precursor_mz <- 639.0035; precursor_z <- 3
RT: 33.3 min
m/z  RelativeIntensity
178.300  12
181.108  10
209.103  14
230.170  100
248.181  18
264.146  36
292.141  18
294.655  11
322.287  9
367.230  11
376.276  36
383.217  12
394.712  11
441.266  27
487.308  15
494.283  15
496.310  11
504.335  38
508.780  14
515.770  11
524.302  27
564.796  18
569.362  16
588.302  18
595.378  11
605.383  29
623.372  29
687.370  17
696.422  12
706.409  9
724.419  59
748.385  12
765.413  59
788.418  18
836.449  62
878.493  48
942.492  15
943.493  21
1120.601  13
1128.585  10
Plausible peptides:
#1 (tmt)-PNM(ox)VTPGHAC(cam)TQK(tmt) (98%)
Modifications: a TMT 6/10/11-plex tag on the N-terminus, oxidation on M3, carbamidomethylation on C10 and a TMT 6/10/11-plex tag on K13
Precursor mass error: +1.5 ppm
Intensity explained: 68%
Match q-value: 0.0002
What each peak is: cleaved tag (230.170), y5 (836.449), b5-CH4SO (724.419), y4 (765.413), b7-CH4SO (878.493), y2 (504.335), y1 (376.276), b4-CH4SO (623.372), y3 (605.383), b3-CH4SO (524.302), b2 (441.266), b5 (788.418), internal-PGH (292.141), b3 (588.302), b4 (687.370), y2-NH3 (487.308), b7 (942.492), y4-NH3 (748.385), y7++ (515.770)

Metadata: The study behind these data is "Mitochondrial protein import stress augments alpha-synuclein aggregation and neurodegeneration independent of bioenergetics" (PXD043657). Sampled organism(s): Mus musculus. Sample conditions: material: spinal cord, Triton X-100 insoluble fraction; extract: 0.5% Triton X-100 insoluble fraction. Digestion was done with trypsin. For these measurements the instrument was Orbitrap Fusion Lumos.